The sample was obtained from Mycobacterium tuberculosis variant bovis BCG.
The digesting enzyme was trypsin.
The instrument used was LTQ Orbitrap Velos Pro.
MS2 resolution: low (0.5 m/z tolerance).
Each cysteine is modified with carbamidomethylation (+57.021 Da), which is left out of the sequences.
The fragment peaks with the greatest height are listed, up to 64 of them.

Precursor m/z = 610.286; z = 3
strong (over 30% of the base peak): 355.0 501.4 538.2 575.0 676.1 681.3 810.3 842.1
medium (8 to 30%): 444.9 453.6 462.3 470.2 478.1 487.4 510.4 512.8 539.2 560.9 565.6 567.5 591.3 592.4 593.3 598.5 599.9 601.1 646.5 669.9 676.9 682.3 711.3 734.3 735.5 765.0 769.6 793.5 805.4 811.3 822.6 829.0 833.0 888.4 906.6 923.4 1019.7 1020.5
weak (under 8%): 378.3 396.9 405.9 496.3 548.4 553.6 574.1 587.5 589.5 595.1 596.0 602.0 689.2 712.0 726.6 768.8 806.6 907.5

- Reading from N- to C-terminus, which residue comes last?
  That is lysine (K).

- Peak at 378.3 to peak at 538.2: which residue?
  The residue mass of cysteine (C) with carbamidomethylation is 160.0, which matches the gap of 159.9.

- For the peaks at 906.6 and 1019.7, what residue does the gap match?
  They sit 113.1 apart, and that matches leucine or isoleucine (L/I) (residue mass 113.1).

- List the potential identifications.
    LAKEYEATLEE(me)CCAK (probable)

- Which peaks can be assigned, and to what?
  - 810.3: y6
- 681.3: y5
- 538.2: y4
- 842.1: b14^2
- 501.4: b9-H2O^2
- 575.0: b10^2
- 510.4: b9^2
- 811.3: y6 M+1
- 906.6: b8
- 462.3: y7^2
- 646.5: b11^2
- 805.4: b7
- 539.2: y4 M+1
- 682.3: y5 M+1
- 923.4: y7
- 512.8: y8^2
- 444.9: b8-H2O^2
- 1019.7: b9
- 833.0: b14-H2O^2
- 378.3: y3
- 548.4: y9^2
- 907.5: b8 M+1
- 405.9: y6^2
- 726.6: b12^2

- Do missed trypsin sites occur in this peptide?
  It contains 1, located after K3.

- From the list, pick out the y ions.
  y3, y4, y5, y6, y7, y8 and y9.

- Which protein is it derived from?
  Albumin (ALB, P02769, Bos taurus), residues 372 to 386.

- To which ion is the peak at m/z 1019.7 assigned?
  The annotation at m/z 1019.7 is b9, which stands for the first 9 residues (LAKEYEATL), charge 1+.